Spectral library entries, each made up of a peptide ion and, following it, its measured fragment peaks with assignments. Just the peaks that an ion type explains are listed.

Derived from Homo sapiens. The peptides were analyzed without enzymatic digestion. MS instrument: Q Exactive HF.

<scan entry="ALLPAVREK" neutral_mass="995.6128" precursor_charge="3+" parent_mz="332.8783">
<mz_array>812.50 699.42 682.39 681.41 602.36 585.34 584.35 553.31 531.33 514.30 432.26 424.27 415.23 327.21 211.14 185.13 183.15 169.10 157.13 147.11 141.10 129.10</mz_array>
<intensity_array>2 100 4 3 60 5 2 3 19 2 3 2 1 1 1 7 2 4 25 1 6 3</intensity_array>
<label>"y(7)+" "y(6)+" "y(6)-NH3+" "y(6)-H2O+" "y(5)+" "y(5)-NH3+" "y(5)-H2O+" "int(PAVRE)" "y(4)+" "y(4)-NH3+" "y(3)+" "int(PAVR)" "y(3)-NH3+" "int(AVR)" "int(LP)" "b(2)+" "int(LP-CO)" "int(PA)" "a(2)+" "y(1)+" "int(PA-CO)" "y(1)-H2O+"</label>
</scan>
Certainty: 0.99

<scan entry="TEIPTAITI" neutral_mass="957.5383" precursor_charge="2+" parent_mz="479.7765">
<mz_array>827.45 726.41 710.45 708.40 698.41 615.37 613.32 597.36 595.31 585.33 524.27 484.28 383.23 344.18 270.15 252.14 233.15 231.10 215.14 203.10 199.11 181.10 132.10</mz_array>
<intensity_array>6 22 6 10 6 7 78 21 44 8 4 20 43 14 35 19 100 61 22 20 4 5 39</intensity_array>
<label>"b(8)+" "b(7)+" "y(7)-H2O+" "b(7)-H2O+" "a(7)+" "y(6)+" "b(6)+" "y(6)-H2O+" "b(6)-H2O+" "a(6)+" "b(5)-H2O+" "int(PTAIT)" "int(IPTA)" "b(3)+" "int(PTA)" "int(PTA-H2O)" "y(2)+" "b(2)+" "y(2)-H2O+" "a(2)+" "int(PT)" "int(PT-H2O)" "y(1)+"</label>
</scan>
Certainty: 0.98